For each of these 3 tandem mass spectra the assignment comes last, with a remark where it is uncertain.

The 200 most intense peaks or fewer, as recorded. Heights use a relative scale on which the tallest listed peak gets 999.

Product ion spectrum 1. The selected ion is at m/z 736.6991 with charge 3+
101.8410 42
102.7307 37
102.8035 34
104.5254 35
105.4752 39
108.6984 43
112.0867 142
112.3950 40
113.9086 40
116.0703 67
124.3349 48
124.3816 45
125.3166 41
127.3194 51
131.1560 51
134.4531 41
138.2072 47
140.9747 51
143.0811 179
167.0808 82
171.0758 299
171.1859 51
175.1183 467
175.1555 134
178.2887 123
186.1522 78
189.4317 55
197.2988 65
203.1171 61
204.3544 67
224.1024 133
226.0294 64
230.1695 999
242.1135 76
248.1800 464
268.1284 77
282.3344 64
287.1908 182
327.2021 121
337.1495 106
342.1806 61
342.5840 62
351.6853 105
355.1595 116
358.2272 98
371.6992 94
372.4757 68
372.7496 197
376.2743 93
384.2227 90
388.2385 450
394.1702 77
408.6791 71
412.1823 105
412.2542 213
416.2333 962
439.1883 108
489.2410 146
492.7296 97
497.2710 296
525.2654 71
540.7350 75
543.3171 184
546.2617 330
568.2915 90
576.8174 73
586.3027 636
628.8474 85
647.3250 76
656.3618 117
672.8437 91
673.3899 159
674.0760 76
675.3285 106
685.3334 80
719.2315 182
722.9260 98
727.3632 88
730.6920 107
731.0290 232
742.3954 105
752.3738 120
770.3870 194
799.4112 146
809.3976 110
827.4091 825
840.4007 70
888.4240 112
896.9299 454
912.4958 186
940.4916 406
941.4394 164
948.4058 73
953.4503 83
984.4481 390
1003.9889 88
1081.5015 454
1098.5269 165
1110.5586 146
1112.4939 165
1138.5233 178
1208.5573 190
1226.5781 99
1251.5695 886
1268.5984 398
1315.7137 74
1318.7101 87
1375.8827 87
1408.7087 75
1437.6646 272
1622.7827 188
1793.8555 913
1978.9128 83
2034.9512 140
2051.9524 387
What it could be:
#1 [TMT6plex]-GEP[Oxidation]GPSGLP[Oxidation]GPP[Oxidation]GERGGP[Oxidation]GSR (75%)
Marked peaks:
* 112.0867 = imm(R-NH3)
* 143.0811 = int(P[Oxidation]G-CO)
* 171.0758 = int(P[Oxidation]G)
* 175.1183 = y(1)
* 224.1024 = int(GPS-H2O)
* 230.1695 = intact tag
* 242.1135 = int(GPS)
* 268.1284 = int(P[Oxidation]GP)
* 287.1908 = b(1)
* 351.6853 = y(7)++
* 355.1595 = int(P[Oxidation]GPS)
* 388.2385 = a(2)
* 412.1823 = int(P[Oxidation]GPSG)
* 416.2333 = b(2)
* 489.2410 = y(5)
* 492.7296 = y(10)-NH3++
* 525.2654 = int(P[Oxidation]GPSGL)
* 546.2617 = y(6)
* 568.2915 = b(4)-H2O
* 586.3027 = b(4)
* 685.3334 = y(7)-NH3
* 730.6920 = precursor-H2O+++
* 731.0290 = precursor-NH3+++
* 742.3954 = a(6)
* 752.3738 = b(6)-H2O
* 770.3870 = b(6)
* 799.4112 = a(7)
* 809.3976 = b(7)-H2O
* 827.4091 = b(7)
* 840.4007 = y(18)++
* 888.4240 = y(9)
* 896.9299 = y(19)++
* 912.4958 = a(8)
* 940.4916 = b(8)
* 984.4481 = y(10)-NH3
* 1081.5015 = y(11)-NH3
* 1098.5269 = y(11)
* 1110.5586 = b(10)
* 1138.5233 = y(12)-NH3
* 1251.5695 = y(13)-NH3
* 1268.5984 = y(13)
* 1622.7827 = y(17)

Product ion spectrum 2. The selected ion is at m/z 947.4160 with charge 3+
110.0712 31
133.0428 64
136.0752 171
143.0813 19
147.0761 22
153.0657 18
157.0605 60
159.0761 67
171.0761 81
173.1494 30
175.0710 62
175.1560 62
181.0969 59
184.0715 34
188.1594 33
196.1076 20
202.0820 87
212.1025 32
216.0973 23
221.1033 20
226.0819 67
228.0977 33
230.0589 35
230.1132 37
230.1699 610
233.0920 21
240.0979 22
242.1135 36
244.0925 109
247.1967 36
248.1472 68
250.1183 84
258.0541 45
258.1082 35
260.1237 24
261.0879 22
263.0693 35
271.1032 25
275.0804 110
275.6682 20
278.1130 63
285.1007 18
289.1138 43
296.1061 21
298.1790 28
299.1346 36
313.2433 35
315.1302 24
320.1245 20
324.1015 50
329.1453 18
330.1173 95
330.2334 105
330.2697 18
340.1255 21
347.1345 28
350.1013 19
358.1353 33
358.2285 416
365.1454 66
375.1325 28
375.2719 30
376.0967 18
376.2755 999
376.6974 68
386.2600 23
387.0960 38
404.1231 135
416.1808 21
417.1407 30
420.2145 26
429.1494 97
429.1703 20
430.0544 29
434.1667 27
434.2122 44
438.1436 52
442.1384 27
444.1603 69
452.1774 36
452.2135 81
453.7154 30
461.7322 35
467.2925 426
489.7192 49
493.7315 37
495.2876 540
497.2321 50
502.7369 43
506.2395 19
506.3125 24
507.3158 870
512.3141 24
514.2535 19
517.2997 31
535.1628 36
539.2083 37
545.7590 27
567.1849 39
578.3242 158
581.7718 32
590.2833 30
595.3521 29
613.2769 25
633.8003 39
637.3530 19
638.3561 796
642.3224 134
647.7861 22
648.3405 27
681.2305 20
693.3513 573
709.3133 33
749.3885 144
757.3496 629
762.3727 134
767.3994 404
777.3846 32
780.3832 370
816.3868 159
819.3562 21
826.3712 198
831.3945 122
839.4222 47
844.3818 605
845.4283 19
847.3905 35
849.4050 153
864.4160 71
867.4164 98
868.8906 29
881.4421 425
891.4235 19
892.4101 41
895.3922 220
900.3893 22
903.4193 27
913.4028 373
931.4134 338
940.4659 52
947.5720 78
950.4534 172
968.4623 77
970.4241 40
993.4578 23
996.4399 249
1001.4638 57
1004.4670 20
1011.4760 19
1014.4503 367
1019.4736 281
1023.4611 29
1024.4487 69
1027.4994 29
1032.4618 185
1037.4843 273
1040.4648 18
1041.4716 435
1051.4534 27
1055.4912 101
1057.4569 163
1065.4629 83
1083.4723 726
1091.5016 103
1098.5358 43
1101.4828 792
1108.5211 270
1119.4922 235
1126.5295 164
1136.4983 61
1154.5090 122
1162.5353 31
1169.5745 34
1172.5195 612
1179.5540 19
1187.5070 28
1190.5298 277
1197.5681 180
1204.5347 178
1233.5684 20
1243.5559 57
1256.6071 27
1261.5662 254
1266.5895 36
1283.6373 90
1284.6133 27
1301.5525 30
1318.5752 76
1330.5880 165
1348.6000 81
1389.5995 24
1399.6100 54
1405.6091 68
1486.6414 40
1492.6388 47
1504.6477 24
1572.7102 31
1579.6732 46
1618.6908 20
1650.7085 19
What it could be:
#1 [TMT6plex]-QHM[Oxidation]DSSTSAASSSNYC[Carbamidomethyl]NQ[Deamidated]MMK[TMT6plex] (95%)
Marked peaks:
* 110.0712 = imm(H)
* 133.0428 = imm(C(cam))
* 136.0752 = imm(Y)
* 143.0813 = int(AA)
* 147.0761 = int(SS-CO)
* 157.0605 = int(SS-H2O)
* 159.0761 = int(SA)
* 175.0710 = int(SS)
* 184.0715 = int(SN-H2O)
* 202.0820 = int(SN)
* 212.1025 = int(SAA-H2O)
* 216.0973 = int(NQ[Deamidated]-CO)
* 230.1132 = int(SAA)
* 230.1699 = intact tag
* 242.1135 = int(TSA-H2O)
* 244.0925 = int(NQ[Deamidated])
* 248.1472 = b(2)++
* 250.1183 = int(NY-CO)
* 260.1237 = int(TSA)
* 261.0879 = int(Q[Deamidated]M)
* 263.0693 = int(M[Oxidation]D)
* 271.1032 = int(SSN-H2O)
* 275.0804 = int(C[Carbamidomethyl]N)
* 278.1130 = int(NY)
* 285.1007 = int(HM[Oxidation])
* 289.1138 = int(SSN)
* 296.1061 = int(YC[Carbamidomethyl]-CO)
* 324.1015 = int(YC[Carbamidomethyl])
* 330.2334 = a(1)
* 347.1345 = int(SNY-H2O)
* 350.1013 = int(M[Oxidation]DS)
* 358.2285 = b(1)
* 365.1454 = int(SNY)
* 375.1325 = int(NQ[Deamidated]M)
* 376.2755 = y(1)
* 404.1231 = int(C[Carbamidomethyl]NQ[Deamidated])
* 438.1436 = int(NYC[Carbamidomethyl])
* 452.1774 = int(SSNY)
* 467.2925 = a(2)
* 495.2876 = b(2)
* 507.3158 = y(2)
* 535.1628 = int(C[Carbamidomethyl]NQ[Deamidated]M)
* 567.1849 = int(YC[Carbamidomethyl]NQ[Deamidated])
* 578.3242 = b(3)-CH4SO
* 638.3561 = y(3)
* 642.3224 = b(3)
* 693.3513 = b(4)-CH4SO
* 709.3133 = b(12)-H2O++
* 749.3885 = y(4)-H2O
* 757.3496 = b(4)
* 767.3994 = y(4)
* 780.3832 = b(5)-CH4SO
* 816.3868 = a(5)
* 826.3712 = b(5)-H2O
* 844.3818 = b(5)
* 864.4160 = y(5)-NH3
* 867.4164 = b(6)-CH4SO
* 881.4421 = y(5)
* 900.3893 = b(15)++
* 903.4193 = a(6)
* 913.4028 = b(6)-H2O
* 931.4134 = b(6)
* 968.4623 = b(7)-CH4SO
* 1004.4670 = a(7)
* 1014.4503 = b(7)-H2O
* 1024.4487 = y(6)-NH3
* 1032.4618 = b(7)
* 1041.4716 = y(6)
* 1055.4912 = b(8)-CH4SO
* 1091.5016 = a(8)
* 1101.4828 = b(8)-H2O
* 1119.4922 = b(8)
* 1126.5295 = b(9)-CH4SO
* 1162.5353 = a(9)
* 1172.5195 = b(9)-H2O
* 1187.5070 = y(7)-NH3
* 1190.5298 = b(9)
* 1197.5681 = b(10)-CH4SO
* 1204.5347 = y(7)
* 1233.5684 = a(10)
* 1243.5559 = b(10)-H2O
* 1261.5662 = b(10)
* 1301.5525 = y(8)-NH3
* 1318.5752 = y(8)
* 1330.5880 = b(11)-H2O
* 1348.6000 = b(11)
* 1405.6091 = y(9)
* 1492.6388 = y(10)
* 1504.6477 = b(13)-H2O
* 1572.7102 = b(14)-CH4SO
* 1579.6732 = y(11)
* 1618.6908 = b(14)-H2O
* 1650.7085 = y(12)

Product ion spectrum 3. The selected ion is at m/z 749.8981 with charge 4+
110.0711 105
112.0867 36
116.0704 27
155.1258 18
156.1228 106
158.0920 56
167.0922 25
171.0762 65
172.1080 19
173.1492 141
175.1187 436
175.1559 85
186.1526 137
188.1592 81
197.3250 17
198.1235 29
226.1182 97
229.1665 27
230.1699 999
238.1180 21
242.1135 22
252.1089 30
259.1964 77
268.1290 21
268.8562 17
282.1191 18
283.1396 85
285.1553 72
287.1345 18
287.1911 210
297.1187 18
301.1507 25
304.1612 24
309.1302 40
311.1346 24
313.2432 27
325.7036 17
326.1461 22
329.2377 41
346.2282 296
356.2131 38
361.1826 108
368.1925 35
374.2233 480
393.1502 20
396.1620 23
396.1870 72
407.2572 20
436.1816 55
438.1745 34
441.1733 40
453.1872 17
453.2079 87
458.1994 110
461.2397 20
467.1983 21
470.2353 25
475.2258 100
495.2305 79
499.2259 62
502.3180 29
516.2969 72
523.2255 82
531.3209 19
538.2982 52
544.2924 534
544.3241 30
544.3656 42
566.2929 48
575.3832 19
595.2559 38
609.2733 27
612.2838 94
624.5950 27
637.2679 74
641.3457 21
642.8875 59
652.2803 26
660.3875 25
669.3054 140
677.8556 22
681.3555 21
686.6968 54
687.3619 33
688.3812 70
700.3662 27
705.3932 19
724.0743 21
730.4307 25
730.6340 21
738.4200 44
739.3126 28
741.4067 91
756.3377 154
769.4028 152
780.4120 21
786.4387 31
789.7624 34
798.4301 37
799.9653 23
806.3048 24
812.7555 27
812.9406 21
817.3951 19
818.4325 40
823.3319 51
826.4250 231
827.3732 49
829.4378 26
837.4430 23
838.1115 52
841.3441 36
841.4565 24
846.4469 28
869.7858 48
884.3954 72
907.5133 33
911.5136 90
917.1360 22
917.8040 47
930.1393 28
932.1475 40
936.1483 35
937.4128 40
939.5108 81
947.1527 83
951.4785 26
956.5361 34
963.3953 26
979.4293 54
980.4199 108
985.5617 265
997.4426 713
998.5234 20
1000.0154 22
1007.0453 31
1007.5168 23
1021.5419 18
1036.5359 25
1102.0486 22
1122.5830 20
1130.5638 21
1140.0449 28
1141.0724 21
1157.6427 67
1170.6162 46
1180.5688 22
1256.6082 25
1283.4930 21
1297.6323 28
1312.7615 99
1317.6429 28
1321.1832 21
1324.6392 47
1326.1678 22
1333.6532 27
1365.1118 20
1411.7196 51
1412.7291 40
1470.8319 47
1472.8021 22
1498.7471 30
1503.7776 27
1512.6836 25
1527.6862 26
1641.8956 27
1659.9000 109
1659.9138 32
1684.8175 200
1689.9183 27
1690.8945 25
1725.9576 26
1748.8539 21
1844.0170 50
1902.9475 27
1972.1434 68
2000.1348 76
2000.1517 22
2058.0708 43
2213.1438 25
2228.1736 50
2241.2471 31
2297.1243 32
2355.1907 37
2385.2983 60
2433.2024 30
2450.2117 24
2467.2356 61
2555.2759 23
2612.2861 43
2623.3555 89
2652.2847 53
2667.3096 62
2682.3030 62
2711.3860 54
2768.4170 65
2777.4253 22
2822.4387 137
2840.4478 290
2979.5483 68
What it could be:
#1 [TMT6plex]-GSP[Oxidation]GP[Oxidation]QGIK[TMT6plex]GESGK[TMT6plex]P[Oxidation]GASGHNGER (55%)
Marked peaks:
* 110.0711 = imm(H)
* 112.0867 = imm(R-NH3)
* 158.0920 = y(1)-NH3
* 171.0762 = int(P[Oxidation]G)
* 175.1187 = y(1)
* 230.1699 = intact tag
* 238.1180 = y(4)++
* 242.1135 = int(P[Oxidation]Q)
* 252.1089 = int(HN)
* 259.1964 = a(1)
* 282.1191 = int(SGH)
* 287.1345 = y(2)-NH3
* 287.1911 = b(1)
* 304.1612 = y(2)
* 309.1302 = int(GHN)
* 346.2282 = a(2)
* 356.2131 = b(2)-H2O
* 361.1826 = y(3)
* 374.2233 = b(2)
* 396.1620 = int(SGHN)
* 438.1745 = int(HNGE)
* 458.1994 = y(4)-NH3
* 475.2258 = y(4)
* 499.2259 = y(10)++
* 502.3180 = int(SGK[TMT6plex])
* 516.2969 = a(4)
* 523.2255 = int(P[Oxidation]GASGH)
* 544.2924 = b(4)
* 595.2559 = y(5)-NH3
* 612.2838 = y(5)
* 652.2803 = y(6)-NH3
* 669.3054 = y(6)
* 677.8556 = y(11)++
* 724.0743 = b(16)+++
* 739.3126 = y(7)-NH3
* 741.4067 = b(11)-NH3++
* 756.3377 = y(7)
* 812.9406 = b(13)-H2O++
* 818.4325 = y(20)+++
* 827.3732 = y(8)
* 837.4430 = y(21)+++
* 841.4565 = b(20)+++
* 884.3954 = y(9)
* 979.4293 = y(10)-H2O
* 980.4199 = y(10)-NH3
* 997.4426 = y(10)
* 1021.5419 = y(16)++
* 1170.6162 = y(19)++
* 1312.7615 = b(9)
* 1411.7196 = y(12)
* 1412.7291 = y(12) M+1
* 1498.7471 = y(13)
* 1684.8175 = y(15)
* 1972.1434 = a(14)
* 2000.1348 = b(14)
* 2241.2471 = b(17)
* 2385.2983 = b(19)
* 2623.3555 = y(22)
* 2822.4387 = b(23)

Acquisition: The origin of the sample is Mus musculus. Ex vivo enhanced RNA interactome capture (eRIC) was used to define the RNA-bound proteomes of mouse brain, kidney and liver, comparing UV-crosslinked organ cryosections with non-crosslinked controls and with the total proteome input. Digestion protease: trypsin. Acquired on Orbitrap Fusion Lumos.